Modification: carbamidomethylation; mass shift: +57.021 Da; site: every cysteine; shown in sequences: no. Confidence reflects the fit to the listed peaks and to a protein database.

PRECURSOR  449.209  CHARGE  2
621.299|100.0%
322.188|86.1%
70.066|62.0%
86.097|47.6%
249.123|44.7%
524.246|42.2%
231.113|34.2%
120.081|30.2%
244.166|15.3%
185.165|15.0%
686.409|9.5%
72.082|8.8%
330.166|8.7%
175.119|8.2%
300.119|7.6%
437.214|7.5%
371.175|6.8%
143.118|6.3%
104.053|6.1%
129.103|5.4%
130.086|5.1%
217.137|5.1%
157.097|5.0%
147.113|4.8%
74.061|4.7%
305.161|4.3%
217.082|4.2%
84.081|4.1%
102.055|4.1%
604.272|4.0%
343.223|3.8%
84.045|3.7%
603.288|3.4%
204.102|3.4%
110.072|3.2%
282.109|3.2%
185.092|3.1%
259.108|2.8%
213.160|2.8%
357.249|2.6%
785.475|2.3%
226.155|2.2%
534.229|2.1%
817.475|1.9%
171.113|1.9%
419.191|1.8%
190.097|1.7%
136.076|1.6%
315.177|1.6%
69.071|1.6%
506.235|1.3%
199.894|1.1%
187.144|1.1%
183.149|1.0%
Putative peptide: EFPSDFR
Conf.: 99%
Chemical formula: C41H56N10O13; Monoisotopic mass: 896.4028 Da; Bond coverage: 5 of 6; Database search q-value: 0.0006; Order not shown by the fragments: E1-F2
Peak labels: immonium P (70.066) | immonium E-H2O (84.045) | a1 (102.055) | immonium F (120.081) | int(PS-CO) (157.097) | y1 (175.119) | int(PS) (185.092) | a2 (249.123) | b2-H2O (259.108) | int(PSD-H2O) (282.109) | int(PSD) (300.119) | y2-NH3 (305.161) | y2 (322.188) | y3 (437.214) | y4-H2O (506.235) | y4 (524.246) | y5-H2O (603.288) | y5-NH3 (604.272) | y5 (621.299)

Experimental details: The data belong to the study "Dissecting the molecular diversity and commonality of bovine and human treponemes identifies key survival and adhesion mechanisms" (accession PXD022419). Experimental condition: organism: Treponema phagedenis; material: cell pellet. Digestion protease: trypsin. Instrument for these spectra: Q Exactive.